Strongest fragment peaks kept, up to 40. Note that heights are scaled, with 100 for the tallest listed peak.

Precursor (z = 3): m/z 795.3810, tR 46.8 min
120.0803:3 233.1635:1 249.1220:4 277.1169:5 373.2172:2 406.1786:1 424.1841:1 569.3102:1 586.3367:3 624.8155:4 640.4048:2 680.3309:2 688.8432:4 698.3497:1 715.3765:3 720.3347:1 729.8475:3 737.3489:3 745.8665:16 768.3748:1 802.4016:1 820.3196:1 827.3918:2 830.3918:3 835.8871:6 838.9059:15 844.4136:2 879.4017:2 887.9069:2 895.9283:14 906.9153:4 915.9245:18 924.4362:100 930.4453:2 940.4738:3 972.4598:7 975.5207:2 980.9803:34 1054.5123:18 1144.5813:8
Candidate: EFFIGNWNQSGFLEEGRPTR
ID confidence: confident
Other candidates: nothing close
Molecular formula: C108H154N30O32 | Intensity explained: 87% | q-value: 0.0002 | Source protein: 2-oxoglutarate dehydrogenase, mitochondrial (PPAR00522_LOCUS21743, A0A7S0YTI5) | Stretches of unproven order: E1-F2, S10-L13, G16-R17, P18-R20
Assigned peaks: 373.22 -> y3, 586.34 -> y5, 715.38 -> y6, 844.41 -> y7, 624.82 -> y11 2+, 688.84 -> y12 2+, 745.87 -> y13 2+, 838.91 -> y14 2+, 895.93 -> y15 2+, 924.44 -> y16 2+, 980.98 -> y17 2+, 1054.51 -> y18 2+, 277.12 -> b2, 424.18 -> b3, 569.31 -> y5-NH3, 698.35 -> y6-NH3, 827.39 -> y7-NH3, 940.47 -> y8-NH3, 680.33 -> y12-NH3 2+, 737.35 -> y13-NH3 2+, 830.39 -> y14-NH3 2+, 915.92 -> y16-NH3 2+, 972.46 -> y17-NH3 2+, 249.12 -> a2, 120.08 -> imm(F)

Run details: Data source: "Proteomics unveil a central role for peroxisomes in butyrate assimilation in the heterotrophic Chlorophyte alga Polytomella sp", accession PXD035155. Species sampled: Polytomella sp. SAG 198.80. Sample details: strain: SAG 198.80; material: cells; medium: HAP medium with acetate (1 gC/L); time: exponential growth phase. Protein digestion was performed with trypsin. MS instrument: Q Exactive HF.